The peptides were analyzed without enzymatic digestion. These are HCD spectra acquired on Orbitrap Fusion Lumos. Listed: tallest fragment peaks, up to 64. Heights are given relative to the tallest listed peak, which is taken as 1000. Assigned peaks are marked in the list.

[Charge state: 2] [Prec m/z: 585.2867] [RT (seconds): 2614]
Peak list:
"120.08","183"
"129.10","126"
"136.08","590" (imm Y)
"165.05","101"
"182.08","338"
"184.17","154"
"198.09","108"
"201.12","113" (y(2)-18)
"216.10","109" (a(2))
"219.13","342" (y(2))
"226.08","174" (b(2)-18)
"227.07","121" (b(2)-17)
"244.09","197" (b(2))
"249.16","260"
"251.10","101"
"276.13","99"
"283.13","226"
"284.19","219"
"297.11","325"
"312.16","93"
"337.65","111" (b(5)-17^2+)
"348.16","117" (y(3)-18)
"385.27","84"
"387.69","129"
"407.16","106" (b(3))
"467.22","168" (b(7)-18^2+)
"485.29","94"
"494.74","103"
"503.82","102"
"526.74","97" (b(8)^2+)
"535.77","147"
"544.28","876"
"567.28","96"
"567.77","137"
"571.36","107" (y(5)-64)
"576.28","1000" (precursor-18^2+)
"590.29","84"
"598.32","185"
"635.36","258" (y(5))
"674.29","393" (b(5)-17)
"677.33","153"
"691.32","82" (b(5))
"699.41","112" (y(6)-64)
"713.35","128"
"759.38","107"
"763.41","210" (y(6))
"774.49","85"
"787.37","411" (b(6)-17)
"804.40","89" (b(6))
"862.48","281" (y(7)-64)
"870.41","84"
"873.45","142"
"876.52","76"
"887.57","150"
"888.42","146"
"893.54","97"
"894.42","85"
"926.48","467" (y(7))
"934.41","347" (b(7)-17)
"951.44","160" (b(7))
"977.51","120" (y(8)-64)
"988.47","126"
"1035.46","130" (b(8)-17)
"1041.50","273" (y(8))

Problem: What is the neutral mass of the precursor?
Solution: 1168.559 Da, from (m/z − 1.00728) × 2.

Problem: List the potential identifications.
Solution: QDYQRLM(+15.99)TV (high, 99%)

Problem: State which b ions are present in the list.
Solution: b2, b3, b5, b6, b7 and b8.

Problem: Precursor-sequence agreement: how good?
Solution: The calculated m/z is 585.2846, so the error is +3.6 ppm.